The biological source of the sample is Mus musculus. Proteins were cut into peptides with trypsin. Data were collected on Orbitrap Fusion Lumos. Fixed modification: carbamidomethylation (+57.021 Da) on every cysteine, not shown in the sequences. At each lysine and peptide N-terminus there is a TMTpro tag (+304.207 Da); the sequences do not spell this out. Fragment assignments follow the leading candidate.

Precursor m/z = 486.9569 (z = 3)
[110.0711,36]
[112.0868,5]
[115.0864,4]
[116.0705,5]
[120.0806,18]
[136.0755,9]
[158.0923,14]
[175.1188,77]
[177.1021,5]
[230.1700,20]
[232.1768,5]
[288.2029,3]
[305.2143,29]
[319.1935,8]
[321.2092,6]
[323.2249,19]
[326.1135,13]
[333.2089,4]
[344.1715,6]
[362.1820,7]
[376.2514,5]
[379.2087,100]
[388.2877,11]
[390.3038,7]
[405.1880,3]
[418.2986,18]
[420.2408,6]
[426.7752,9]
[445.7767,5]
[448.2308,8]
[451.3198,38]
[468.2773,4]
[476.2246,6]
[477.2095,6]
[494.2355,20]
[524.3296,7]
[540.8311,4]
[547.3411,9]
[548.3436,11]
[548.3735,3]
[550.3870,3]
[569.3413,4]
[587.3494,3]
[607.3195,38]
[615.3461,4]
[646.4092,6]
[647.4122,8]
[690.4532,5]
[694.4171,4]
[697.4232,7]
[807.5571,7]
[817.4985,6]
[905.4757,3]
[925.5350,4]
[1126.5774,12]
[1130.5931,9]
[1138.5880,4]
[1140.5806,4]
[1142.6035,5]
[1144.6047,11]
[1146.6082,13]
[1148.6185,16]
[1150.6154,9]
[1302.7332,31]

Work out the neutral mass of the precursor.
M = (m/z − 1.00728) × 3 = 1457.849 Da.

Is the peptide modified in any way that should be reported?
No, nothing to report.

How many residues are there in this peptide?
Peptide length = 7 residues.

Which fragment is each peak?
112.0868 = Imm-R-NH3; 120.0806 = Imm-F; 158.0923 = y1-NH3; 175.1188 = y1; 305.2143 = cleaved tag; 362.1820 = y3-NH3; 379.2087 = y3; 426.7752 = b2++; 476.2246 = y4-H2O; 477.2095 = y4-NH3; 494.2355 = y4; 540.8311 = b4++; 569.3413 = b5++; 607.3195 = y5

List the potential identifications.
* KDLDGFR (near certain)

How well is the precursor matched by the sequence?
The expected m/z is 486.9569, making the error +0.1 ppm.

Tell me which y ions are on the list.
y1, y3, y4 and y5.

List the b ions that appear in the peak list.
b2, b4 and b5.

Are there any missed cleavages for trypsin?
1 in total, after K1.